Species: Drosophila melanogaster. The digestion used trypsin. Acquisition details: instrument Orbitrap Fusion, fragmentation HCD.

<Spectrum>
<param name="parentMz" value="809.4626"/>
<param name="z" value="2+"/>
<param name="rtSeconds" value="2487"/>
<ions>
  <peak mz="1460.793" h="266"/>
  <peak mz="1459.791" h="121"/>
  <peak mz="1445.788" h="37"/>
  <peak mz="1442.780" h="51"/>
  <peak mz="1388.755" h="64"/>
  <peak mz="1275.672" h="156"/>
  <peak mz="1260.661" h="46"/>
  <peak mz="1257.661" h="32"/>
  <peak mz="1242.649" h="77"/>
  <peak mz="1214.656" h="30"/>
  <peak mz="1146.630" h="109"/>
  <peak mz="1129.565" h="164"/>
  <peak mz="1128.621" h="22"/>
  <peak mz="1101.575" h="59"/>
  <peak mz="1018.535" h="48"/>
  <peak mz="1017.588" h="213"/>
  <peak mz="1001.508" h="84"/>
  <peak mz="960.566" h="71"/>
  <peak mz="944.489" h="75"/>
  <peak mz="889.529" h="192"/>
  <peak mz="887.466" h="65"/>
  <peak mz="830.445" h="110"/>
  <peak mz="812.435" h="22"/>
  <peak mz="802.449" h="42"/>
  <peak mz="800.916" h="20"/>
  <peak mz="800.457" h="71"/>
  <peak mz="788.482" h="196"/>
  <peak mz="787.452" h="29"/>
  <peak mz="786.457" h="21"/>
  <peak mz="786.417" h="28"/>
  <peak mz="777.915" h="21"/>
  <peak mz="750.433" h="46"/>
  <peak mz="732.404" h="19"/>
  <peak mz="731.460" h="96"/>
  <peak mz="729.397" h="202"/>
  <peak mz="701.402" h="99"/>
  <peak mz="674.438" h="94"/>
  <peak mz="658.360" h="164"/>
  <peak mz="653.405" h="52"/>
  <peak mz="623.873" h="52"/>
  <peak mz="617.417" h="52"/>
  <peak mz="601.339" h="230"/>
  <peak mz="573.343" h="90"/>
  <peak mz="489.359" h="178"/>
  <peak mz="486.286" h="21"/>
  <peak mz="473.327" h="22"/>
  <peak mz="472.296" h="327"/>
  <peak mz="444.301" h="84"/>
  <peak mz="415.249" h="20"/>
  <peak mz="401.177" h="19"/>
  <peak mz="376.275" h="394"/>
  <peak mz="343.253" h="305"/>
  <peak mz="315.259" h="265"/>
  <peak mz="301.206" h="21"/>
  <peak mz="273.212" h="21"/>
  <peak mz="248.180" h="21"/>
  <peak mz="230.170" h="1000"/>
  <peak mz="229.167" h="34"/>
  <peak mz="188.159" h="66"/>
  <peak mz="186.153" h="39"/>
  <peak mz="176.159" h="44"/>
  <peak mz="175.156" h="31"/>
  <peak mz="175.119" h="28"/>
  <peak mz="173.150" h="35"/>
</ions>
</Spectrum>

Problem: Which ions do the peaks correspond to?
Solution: 230.17 [whole tag] | 376.28 [y1] | 472.30 [b2] | 343.25 [b1] | 315.26 [a1] | 601.34 [b3] | 1017.59 [y9] | 729.40 [b5] | 788.48 [y6] | 889.53 [y7] | 489.36 [y2] | 658.36 [b4] | 1129.57 [b10] | 1275.67 [y11] | 830.45 [b6] | 1146.63 [y10] | 701.40 [a5] | 731.46 [y5] | 674.44 [y4] | 573.34 [a3] | 444.30 [a2] | 1001.51 [b9] | 1242.65 [b11] | 944.49 [b8] | 960.57 [y8] | 800.46 [p-H2O^2] | 887.47 [b7] | 1101.58 [a10] | 617.42 [y3] | 802.45 [a6] | 1257.66 [y11-H2O] | 1214.66 [a11] | 812.44 [b6-H2O] | 1128.62 [y10-H2O]

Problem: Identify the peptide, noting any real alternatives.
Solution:
1. (+229.16)-IEEGATGGGQLK(+229.16): very strong, 99%

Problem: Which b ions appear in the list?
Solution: b1, b2, b3, b4, b5, b6, b7, b8, b9, b10 and b11.

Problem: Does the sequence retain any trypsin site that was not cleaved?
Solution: Zero.

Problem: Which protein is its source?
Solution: LD35927p (Dmel\CG2258, Q9W3K6), residues 384 to 395.

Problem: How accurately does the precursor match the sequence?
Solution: Referenced to the computed m/z of 809.4642, the error is -2.0 ppm.